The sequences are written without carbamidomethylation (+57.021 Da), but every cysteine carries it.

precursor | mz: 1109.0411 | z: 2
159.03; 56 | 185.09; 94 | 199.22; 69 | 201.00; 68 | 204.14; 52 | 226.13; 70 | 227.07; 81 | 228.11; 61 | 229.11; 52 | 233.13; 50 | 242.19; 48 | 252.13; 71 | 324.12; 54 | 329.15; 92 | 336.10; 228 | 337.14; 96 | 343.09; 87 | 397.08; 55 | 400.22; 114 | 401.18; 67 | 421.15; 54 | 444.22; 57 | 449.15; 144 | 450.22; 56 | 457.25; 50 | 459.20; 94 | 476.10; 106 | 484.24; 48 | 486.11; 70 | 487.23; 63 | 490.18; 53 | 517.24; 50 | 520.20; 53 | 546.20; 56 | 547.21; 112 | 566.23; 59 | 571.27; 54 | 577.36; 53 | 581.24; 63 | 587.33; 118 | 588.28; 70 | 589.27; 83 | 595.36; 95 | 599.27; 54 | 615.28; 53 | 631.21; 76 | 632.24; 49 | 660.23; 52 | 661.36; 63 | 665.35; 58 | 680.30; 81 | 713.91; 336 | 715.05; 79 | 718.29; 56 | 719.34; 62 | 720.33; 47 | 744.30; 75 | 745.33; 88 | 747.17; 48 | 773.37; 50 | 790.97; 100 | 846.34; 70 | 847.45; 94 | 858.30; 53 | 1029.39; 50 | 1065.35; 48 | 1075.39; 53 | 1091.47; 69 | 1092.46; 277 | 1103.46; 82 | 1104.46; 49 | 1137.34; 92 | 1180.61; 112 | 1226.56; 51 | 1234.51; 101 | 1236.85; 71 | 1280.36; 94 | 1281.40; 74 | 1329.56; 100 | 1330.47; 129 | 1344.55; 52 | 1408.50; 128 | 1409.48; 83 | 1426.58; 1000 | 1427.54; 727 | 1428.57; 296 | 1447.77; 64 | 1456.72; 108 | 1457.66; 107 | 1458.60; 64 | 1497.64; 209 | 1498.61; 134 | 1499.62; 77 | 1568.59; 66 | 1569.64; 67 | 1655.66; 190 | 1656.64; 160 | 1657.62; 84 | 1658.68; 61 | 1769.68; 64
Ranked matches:
1. GMFLISAAPPEMYEVHTASR(+10) - 99%
PTMs: a heavy SILAC label on R20
Monoisotopic mass: 2216.0634 Da
Share of listed intensity explained: 44%
Bond coverage: 14 of 19
Measured neutral mass: 2216.068 Da
Fragment ions:
- 185.09: y1+
- 336.10: b3+
- 343.09: y3+
- 421.15: a4+
- 444.22: y4+
- 449.15: b4+
- 450.22: b4+ iso1
- 581.24: y5+
- 631.21: b6-H2O+
- 665.35: y11++
- 680.30: y6+
- 713.91: y12++
- 720.33: b7+
- 773.37: b8-H2O+
- 1103.46: y9+
- 1104.46: y9+ iso1
- 1329.56: y11+
- 1408.50: b13+
- 1409.48: b13+ iso1
- 1426.58: y12+
- 1427.54: y12+ iso1
- 1497.64: y13+
- 1498.61: y13+ iso1
- 1568.59: y14+
- 1569.64: y14+ iso1
- 1655.66: y15+
- 1656.64: y15+ iso1

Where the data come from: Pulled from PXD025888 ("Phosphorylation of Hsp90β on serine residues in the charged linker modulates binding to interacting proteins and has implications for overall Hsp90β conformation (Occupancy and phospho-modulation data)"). Derived from Homo sapiens. Spectrometer: Orbitrap Fusion. Fragment tolerance: 0.5 m/z.